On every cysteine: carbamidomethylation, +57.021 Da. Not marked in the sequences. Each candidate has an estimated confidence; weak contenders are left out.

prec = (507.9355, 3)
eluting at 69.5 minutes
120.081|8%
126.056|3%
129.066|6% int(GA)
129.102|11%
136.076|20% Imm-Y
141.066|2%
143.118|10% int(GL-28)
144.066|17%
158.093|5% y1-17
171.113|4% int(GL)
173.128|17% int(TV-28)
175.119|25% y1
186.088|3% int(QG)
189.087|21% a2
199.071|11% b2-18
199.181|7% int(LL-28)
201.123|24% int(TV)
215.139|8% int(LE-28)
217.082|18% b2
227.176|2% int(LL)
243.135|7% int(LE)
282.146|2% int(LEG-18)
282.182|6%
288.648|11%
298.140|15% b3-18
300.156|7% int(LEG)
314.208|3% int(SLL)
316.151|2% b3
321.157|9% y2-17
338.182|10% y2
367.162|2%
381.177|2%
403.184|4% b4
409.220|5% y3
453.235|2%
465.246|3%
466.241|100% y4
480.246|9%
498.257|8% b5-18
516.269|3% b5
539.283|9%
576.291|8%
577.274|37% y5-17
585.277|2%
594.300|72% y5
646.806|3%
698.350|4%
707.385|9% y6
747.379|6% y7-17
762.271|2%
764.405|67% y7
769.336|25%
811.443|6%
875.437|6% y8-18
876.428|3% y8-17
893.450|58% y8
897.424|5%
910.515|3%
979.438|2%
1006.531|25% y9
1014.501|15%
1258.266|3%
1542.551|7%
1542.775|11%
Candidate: DTVSLLEGLQGAYR (prob. 0.99)
Elemental formula: C66H108N18O23; Theoretical neutral mass: 1520.7835 Da; Precursor mass error: +0.8 ppm; Explained intensity: 78%; Source protein: Do family serine endopeptidase (FUT82_02860, A0A0B7GXS8); Neutral mass: 1520.785 Da; Order not fixed by the main ion series: D1-T2

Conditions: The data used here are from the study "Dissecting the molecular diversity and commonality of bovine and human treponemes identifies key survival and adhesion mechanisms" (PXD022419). Conditions of this sample: organism: Treponema phagedenis; material: cell pellet. The digest was prepared with trypsin. The mass spectrometer was Q Exactive.